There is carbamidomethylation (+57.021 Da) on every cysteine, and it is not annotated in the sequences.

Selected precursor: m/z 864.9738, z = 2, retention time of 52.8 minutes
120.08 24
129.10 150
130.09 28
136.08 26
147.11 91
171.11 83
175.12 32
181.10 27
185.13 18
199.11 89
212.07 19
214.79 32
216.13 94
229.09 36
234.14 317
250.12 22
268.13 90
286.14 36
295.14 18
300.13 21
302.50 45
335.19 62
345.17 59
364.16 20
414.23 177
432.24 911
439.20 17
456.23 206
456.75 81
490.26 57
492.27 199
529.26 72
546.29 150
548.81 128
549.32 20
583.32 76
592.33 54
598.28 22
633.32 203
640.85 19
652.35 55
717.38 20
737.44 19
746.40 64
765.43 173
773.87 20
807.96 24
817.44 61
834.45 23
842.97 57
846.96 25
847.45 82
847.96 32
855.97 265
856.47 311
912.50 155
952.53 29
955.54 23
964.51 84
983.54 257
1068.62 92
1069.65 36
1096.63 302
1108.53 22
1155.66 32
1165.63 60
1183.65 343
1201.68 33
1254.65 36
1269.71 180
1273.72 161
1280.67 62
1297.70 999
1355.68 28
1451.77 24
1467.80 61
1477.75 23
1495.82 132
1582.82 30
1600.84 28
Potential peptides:
1) NNARPVIFALSNPTSK: almost certain, 99%
Elemental formula: C76H125N23O23
Calculated mass: 1727.9319 Da
Share of listed intensity explained: 90%
Bond coverage: 14 of 15
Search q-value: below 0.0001
Annotated peaks: 120.08 = immonium F; 129.10 = y1-H2O; 130.09 = y1-NH3; 147.11 = y1; 171.11 = int(PT-CO); 181.10 = int(PT-H2O); 185.13 = int(AL); 199.11 = int(PT); 212.07 = b2-NH3; 216.13 = y2-H2O; 229.09 = b2; 234.14 = y2; 268.13 = int(PTS-H2O); 286.14 = int(PTS); 300.13 = b3; 335.19 = y3; 414.23 = y4-H2O; 432.24 = y4; 439.20 = b4-NH3; 456.23 = b4; 456.75 = b8++; 492.27 = b9++; 529.26 = y5-NH3; 546.29 = y5; 548.81 = b10++; 583.32 = b11-H2O++; 592.33 = b11++; 633.32 = y6; 640.85 = b12-NH3++; 652.35 = b6; 737.44 = a7; 746.40 = y7; 765.43 = b7; 807.96 = y15++; 817.44 = y8; 855.97 = precursor-H2O++; 856.47 = precursor-NH3++; 912.50 = b8; 955.54 = a9; 964.51 = y9; 983.54 = b9; 1068.62 = a10; 1096.63 = b10; 1155.66 = a11; 1165.63 = b11-H2O; 1183.65 = b11; 1269.71 = a12; 1273.72 = y12; 1280.67 = b12-NH3; 1297.70 = b12; 1467.80 = a14; 1495.82 = b14; 1582.82 = b15

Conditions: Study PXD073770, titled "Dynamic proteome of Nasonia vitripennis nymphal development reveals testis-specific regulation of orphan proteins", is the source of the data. Sample origin: Nasonia vitripennis. The sample was digested using trypsin. Acquisition was done on Q Exactive HF.